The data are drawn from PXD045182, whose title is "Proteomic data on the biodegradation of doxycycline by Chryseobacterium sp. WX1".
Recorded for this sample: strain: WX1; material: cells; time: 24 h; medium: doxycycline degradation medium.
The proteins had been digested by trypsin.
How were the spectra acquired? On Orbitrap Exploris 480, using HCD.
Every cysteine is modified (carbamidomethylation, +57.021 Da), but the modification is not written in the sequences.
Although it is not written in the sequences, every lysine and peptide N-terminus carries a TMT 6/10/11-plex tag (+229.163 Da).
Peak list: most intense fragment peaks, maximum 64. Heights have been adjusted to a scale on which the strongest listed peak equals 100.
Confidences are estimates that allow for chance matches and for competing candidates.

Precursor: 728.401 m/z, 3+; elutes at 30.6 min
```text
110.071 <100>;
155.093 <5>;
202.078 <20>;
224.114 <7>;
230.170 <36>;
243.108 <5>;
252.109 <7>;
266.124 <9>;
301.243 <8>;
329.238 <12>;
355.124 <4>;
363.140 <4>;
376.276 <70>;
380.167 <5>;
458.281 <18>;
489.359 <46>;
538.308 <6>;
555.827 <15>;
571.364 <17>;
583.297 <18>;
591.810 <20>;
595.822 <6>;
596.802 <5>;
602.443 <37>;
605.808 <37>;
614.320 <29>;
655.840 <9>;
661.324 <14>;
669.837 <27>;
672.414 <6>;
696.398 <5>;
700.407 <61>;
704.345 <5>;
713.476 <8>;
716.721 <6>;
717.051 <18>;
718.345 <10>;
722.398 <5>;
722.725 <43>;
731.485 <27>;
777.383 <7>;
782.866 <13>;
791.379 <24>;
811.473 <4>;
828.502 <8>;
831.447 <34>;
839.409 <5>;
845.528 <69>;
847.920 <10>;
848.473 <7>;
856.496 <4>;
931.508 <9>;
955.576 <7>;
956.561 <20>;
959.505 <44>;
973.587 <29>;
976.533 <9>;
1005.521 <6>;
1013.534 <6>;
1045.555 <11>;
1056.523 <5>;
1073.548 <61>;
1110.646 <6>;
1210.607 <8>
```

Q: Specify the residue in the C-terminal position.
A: Lysine, written K.

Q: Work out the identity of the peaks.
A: 376.276 -> y(1)+; 489.359 -> y(2)+; 602.443 -> y(3)+; 731.485 -> y(4)+; 845.528 -> y(5)+; 973.587 -> y(6)+; 1110.646 -> y(7)+; 555.827 -> y(7)++; 329.238 -> b(1)+; 458.281 -> b(2)+; 571.364 -> b(3)+; 700.407 -> b(4)+; 831.447 -> b(5)+; 959.505 -> b(6)+; 1073.548 -> b(7)+; 1210.607 -> b(8)+; 605.808 -> b(8)++; 669.837 -> b(9)++; 791.379 -> b(11)++; 847.920 -> b(12)++; 713.476 -> y(4)-H2O+; 828.502 -> y(5)-NH3+; 955.576 -> y(6)-H2O+; 956.561 -> y(6)-NH3+; 1056.523 -> b(7)-NH3+; 596.802 -> b(8)-H2O++; 661.324 -> b(9)-NH3++; 718.345 -> b(10)-NH3++; 782.866 -> b(11)-NH3++; 839.409 -> b(12)-NH3++; 301.243 -> a(1)+; 672.414 -> a(4)+; 931.508 -> a(6)+; 1045.555 -> a(7)+; 722.398 -> parent-H2O+++; 722.725 -> parent-NH3+++; 224.114 -> int NH-CO; 243.108 -> int QN; 252.109 -> int NH; 266.124 -> int HQ; 380.167 -> int QNH; 110.071 -> imm(H); 230.170 -> tag ion

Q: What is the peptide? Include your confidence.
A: VELEMQNHQNELIK
Est. probability: 99%

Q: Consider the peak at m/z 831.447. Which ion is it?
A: The ion observed at m/z 831.447 is b(5)+. It represents the first 5 residues (VELEM), charge 1+.